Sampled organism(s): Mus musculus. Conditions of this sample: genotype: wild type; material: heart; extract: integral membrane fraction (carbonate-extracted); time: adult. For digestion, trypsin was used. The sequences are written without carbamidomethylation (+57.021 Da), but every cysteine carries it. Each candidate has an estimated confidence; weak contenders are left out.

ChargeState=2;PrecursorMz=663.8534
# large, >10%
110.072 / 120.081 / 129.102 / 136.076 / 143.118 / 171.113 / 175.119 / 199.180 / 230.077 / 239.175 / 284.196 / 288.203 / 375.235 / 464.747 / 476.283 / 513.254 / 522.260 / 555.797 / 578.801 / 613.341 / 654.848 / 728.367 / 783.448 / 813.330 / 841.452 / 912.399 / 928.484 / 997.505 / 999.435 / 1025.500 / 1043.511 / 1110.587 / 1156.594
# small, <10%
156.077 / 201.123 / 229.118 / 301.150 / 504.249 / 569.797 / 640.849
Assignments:
  175.119 y1 +R
  288.203 y2 +I
  375.235 y3 +S
  476.283 y4 +T
  613.341 y5 +H
  728.367 y6 +D
  841.452 y7 +L
  928.484 y8 +S
  464.747 y8(2+)
  1043.511 y9 +S(+27.99)
  522.260 y9(2+)
  1156.594 y10 +L
  578.801 y10(2+)
  171.113 b2 +GL
  284.196 b3 +L
  1025.500 y9-H2O
  513.254 y9-H2O(2+)
  569.797 y10-H2O(2+)
  143.118 a2
  654.848 precursor-H2O(2+)
  201.123 SL internal
  229.118 LS(+27.99) internal
  110.072 imm. H
Sequence: GLLS(+27.99)SLDHTSIR (0.90)
Formula: C56H95N17O20 | Theoretical neutral mass: 1325.6939 Da | Precursor error: -1.3 ppm | Matched intensity: 76% | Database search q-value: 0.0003 | From protein: Cytochrome c1, heme protein, mitochondrial (Cyc1, Q9D0M3) | Neutral mass: 1325.692 Da | Stretches of unproven order: G1-L2